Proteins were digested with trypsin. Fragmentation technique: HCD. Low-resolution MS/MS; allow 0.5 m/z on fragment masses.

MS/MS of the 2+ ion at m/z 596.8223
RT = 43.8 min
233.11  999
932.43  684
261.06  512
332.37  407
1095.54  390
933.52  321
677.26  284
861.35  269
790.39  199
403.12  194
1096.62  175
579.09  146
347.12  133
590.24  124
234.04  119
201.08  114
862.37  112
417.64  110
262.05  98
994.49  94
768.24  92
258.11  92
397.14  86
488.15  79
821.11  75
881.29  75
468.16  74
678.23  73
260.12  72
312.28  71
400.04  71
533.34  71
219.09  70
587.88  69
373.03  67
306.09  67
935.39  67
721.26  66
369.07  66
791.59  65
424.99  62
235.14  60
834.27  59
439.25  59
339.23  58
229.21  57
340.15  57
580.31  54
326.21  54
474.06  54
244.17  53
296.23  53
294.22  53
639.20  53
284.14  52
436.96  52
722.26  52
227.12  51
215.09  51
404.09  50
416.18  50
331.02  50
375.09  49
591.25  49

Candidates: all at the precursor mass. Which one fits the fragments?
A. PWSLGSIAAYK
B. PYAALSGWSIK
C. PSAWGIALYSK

B
In terms of matched b and y ions, the counts are 3 for A, 13 for B and 3 for C.

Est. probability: 99%
Ion assignments:
  260.12 y2
  347.12 y3
  533.34 y4
  590.24 y5
  677.26 y6
  339.23 y6²⁺
  790.39 y7
  861.35 y8
  932.43 y9
  1095.54 y10
  261.06 b2
  403.12 b4
  233.11 a2
  375.09 a4
  587.88 parent-H2O²⁺
  404.09 b4 M+1
  591.25 y5 M+1
  678.23 y6 M+1
  791.59 y7 M+1
  862.37 y8 M+1
  933.52 y9 M+1
  1096.62 y10 M+1